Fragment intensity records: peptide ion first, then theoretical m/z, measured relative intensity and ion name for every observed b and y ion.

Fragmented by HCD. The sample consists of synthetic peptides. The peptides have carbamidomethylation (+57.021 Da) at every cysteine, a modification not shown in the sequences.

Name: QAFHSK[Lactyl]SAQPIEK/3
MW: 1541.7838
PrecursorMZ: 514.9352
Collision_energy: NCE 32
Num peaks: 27
147.113 34 y1
200.103 13 b2
243.650 12 y4++
276.155 44 y2
286.135 4 b5++
386.193 4 b6++
386.714 1 y7++
389.239 11 y3
429.709 1 b7++
465.227 3 b8++
486.292 100 y4
529.257 1 b9++
530.288 6 y9++
571.262 38 b5
577.783 1 b10++
598.817 8 y10++
614.351 6 y5
672.351 4 y11++
685.388 13 y6
707.870 6 y12++
771.378 1 b6
772.420 35 y7
858.410 5 b7
929.448 5 b8
972.536 6 y8
1057.506 1 b9
1059.568 8 y9

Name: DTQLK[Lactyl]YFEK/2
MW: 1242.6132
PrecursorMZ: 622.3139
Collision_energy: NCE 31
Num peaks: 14
147.113 45 y1
217.082 100 b2
276.155 14 y2
345.140 18 b3
423.224 17 y3
458.225 12 b4
549.261 9 b8++
564.800 2 y8++
586.287 29 y4
658.341 3 b5
786.403 27 y5
899.487 34 y6
1027.546 6 y7
1128.594 6 y8

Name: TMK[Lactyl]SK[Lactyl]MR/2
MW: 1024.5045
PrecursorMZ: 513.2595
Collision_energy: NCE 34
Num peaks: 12
175.119 20 y1
233.095 5 b2
297.157 1 y4++
306.159 5 y2
397.215 11 y5++
426.204 2 b6++
433.212 4 b3
462.736 6 y6++
506.276 13 y3
593.308 69 y4
793.424 100 y5
924.464 8 y6

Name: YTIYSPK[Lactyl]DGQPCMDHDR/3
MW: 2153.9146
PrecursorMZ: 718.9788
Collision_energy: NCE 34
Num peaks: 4
175.119 100 y1
265.118 43 b2
427.205 47 y3
715.793 25 y11++